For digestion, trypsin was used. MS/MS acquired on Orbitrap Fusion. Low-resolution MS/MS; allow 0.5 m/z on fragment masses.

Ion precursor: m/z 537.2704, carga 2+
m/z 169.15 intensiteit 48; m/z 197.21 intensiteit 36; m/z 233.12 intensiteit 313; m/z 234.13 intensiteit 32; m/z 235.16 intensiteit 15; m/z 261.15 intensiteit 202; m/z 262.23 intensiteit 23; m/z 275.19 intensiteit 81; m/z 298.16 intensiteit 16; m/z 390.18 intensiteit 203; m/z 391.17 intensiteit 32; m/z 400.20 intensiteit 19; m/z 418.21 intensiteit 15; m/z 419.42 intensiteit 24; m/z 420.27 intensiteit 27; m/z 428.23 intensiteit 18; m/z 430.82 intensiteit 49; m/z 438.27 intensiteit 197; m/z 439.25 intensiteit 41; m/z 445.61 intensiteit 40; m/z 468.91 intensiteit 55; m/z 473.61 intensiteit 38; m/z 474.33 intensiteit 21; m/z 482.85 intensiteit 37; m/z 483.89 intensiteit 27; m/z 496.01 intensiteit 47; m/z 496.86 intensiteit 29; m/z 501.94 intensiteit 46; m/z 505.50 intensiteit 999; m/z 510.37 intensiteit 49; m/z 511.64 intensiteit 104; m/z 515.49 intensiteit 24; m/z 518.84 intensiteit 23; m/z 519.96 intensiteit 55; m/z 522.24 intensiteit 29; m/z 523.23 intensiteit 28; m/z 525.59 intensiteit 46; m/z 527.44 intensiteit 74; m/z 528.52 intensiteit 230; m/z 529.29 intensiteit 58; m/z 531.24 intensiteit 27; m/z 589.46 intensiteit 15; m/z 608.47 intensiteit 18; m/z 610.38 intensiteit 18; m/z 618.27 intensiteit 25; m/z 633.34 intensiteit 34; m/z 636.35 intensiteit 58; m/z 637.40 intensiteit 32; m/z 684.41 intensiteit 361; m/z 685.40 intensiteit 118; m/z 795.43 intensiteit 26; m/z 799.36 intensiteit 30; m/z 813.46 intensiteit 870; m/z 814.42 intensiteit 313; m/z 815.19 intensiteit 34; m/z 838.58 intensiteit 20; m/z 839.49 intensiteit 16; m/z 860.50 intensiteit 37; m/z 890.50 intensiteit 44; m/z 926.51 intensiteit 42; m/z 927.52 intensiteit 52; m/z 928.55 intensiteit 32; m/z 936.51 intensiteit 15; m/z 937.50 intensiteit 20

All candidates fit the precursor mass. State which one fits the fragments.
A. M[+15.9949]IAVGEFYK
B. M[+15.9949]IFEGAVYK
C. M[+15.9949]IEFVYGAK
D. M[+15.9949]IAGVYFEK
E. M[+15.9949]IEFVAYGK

The answer is C, M[+15.9949]IEFVYGAK.

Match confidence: very strong
Peak annotations: 275.19 (y3), 438.27 (y4), 684.41 (y6), 813.46 (y7), 926.51 (y8), 261.15 (b2), 390.18 (b3), 636.35 (b5), 799.36 (b6), 927.52 (b8), 420.27 (y4-H2O), 795.43 (y7-H2O), 618.27 (b5-H2O), 233.12 (a2), 528.52 (prec-H2O²⁺), 391.17 (b3+i), 439.25 (y4+i), 637.40 (b5+i), 685.40 (y6+i), 814.42 (y7+i), 928.55 (b8+i)